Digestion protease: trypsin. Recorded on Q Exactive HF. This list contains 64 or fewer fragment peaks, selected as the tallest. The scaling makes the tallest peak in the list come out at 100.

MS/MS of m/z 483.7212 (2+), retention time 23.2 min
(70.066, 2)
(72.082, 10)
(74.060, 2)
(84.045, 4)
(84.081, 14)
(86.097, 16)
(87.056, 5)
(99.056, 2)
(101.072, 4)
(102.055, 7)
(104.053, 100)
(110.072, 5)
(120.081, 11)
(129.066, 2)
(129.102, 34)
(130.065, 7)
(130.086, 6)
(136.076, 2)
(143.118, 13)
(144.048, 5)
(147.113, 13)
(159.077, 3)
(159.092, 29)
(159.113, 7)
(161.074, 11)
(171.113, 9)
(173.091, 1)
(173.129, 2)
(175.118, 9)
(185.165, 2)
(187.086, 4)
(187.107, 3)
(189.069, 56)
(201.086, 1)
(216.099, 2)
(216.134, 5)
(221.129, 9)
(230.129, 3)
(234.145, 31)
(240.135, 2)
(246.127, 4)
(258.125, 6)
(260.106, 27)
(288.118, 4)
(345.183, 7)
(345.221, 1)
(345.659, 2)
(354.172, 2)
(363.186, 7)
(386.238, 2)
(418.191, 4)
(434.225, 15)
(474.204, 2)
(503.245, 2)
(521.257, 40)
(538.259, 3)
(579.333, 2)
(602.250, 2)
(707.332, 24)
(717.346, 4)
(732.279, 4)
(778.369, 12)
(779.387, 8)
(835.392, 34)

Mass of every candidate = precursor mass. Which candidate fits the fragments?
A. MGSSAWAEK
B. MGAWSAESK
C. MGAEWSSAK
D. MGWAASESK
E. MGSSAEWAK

B; MGAWSAESK. The number of matched b and y ions is 4 for A, 11 for B, 7 for C, 7 for D and 4 for E.

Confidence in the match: confident
Assignments:
147.113	y(1)
234.145	y(2)
363.186	y(3)
434.225	y(4)
521.257	y(5)
707.332	y(6)
354.172	y(6)(2+)
778.369	y(7)
835.392	y(8)
189.069	b(2)
260.106	b(3)
129.102	y(1)-H2O
130.086	y(1)-NH3
216.134	y(2)-H2O
503.245	y(5)-H2O
345.659	y(6)-NH3(2+)
161.074	a(2)
101.072	GA-CO internal
129.066	GA internal
159.077	SA internal
173.091	AE-CO internal
201.086	AE internal
230.129	AW-CO internal
258.125	AW internal
288.118	SAE internal
84.045	Imm-E-H2O
84.081	Imm-K-NH3
102.055	Imm-E
104.053	Imm-M
159.092	Imm-W